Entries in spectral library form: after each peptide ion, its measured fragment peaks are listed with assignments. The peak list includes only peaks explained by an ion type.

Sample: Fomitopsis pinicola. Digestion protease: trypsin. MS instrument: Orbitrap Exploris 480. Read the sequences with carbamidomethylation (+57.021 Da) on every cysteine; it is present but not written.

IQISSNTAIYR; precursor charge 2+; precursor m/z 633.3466
136.076 12 Imm-Y
175.120 18 y1
201.124 8 int. IS
225.124 21 b2-NH3
242.150 69 b2
338.183 9 y2
737.395 8 y6
824.428 18 y7
911.460 73 y8
1024.543 100 y9
P(correct): 99%